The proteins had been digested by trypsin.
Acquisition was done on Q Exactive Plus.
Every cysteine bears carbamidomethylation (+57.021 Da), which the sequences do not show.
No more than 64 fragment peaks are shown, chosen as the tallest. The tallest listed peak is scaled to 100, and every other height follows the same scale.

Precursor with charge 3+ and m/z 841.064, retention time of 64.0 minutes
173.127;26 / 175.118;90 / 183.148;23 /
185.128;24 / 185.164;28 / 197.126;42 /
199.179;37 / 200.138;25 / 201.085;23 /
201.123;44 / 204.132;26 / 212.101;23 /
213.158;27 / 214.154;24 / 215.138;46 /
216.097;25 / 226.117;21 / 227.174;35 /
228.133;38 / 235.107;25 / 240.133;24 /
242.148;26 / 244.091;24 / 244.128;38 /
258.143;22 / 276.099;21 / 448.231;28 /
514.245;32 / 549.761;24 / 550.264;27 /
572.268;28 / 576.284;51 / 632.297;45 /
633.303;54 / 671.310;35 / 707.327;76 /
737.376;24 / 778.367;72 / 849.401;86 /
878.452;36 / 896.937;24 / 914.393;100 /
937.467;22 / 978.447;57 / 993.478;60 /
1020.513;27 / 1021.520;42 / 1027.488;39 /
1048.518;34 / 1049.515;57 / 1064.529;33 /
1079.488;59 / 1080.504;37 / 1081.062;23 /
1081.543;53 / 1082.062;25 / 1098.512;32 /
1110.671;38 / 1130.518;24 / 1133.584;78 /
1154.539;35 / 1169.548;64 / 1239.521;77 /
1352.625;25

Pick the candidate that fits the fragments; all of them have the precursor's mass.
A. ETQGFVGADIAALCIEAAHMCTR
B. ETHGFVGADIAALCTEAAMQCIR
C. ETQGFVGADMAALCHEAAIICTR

Answer B: ETHGFVGADIAALCTEAAMQCIR. b and y ions matched in the spectrum: 1 for A, 16 for B and 1 for C.

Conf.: confident, 99%
Peaks accounted for:
y1 175.118
y3 448.231
y4 576.284
y5 707.327
y6 778.367
y7 849.401
y8 978.447
y9 1079.488
y10 1239.521
b6 671.310
b9 914.393
b10 1027.488
b10^2 514.245
b11 1098.512
b11^2 549.761
b12 1169.548
b11-H2O 1080.504
VGA internal 228.133
GAD internal 244.091
b11^2 iso1 550.264